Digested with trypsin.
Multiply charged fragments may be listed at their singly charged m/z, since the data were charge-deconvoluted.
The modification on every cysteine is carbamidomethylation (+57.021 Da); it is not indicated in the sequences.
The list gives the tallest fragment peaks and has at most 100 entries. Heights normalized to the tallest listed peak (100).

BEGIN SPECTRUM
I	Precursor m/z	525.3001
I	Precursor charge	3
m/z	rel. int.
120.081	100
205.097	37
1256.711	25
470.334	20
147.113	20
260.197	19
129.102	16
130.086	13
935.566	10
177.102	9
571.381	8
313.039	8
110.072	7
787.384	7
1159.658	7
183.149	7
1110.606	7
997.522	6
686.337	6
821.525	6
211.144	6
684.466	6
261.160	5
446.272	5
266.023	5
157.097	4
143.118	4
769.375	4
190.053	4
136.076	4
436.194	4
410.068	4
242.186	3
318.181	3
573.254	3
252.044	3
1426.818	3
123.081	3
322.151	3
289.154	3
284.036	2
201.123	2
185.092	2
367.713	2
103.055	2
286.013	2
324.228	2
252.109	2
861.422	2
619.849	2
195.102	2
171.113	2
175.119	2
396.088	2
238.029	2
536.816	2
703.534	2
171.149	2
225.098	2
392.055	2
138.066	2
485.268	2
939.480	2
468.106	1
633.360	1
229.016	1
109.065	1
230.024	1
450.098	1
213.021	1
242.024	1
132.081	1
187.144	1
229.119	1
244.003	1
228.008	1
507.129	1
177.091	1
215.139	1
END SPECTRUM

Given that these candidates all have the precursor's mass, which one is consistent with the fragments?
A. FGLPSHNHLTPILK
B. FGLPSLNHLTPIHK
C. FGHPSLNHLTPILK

Choice A, FGLPSHNHLTPILK.

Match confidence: very high, 99%
Fragment matches: 110.072 is immonium H | 120.081 is immonium F | 129.102 is y1-H2O+ | 130.086 is y1-NH3+ | 143.118 is int(GL-CO) | 147.113 is y1+ | 157.097 is int(PS-CO) | 171.113 is int(GL) | 177.102 is a2+ | 183.149 is int(LP-CO) | 185.092 is int(PS) | 187.144 is y3++ | 205.097 is b2+ | 211.144 is int(LP) | 215.139 is int(LT) | 225.098 is int(SH) | 242.186 is y2-H2O+ | 252.109 is int(HN) | 260.197 is y2+ | 318.181 is b3+ | 322.151 is int(PSH) | 324.228 is int(PIL) | 436.194 is int(PSHN) | 470.334 is y4+ | 536.816 is y9++ | 571.381 is y5+ | 573.254 is int(PSHNH) | 619.849 is y11-H2O++ | 684.466 is y6+ | 686.337 is int(PSHNHL) | 821.525 is y7+ | 935.566 is y8+ | 1159.658 is y10+ | 1256.711 is y11+ | 1426.818 is y13+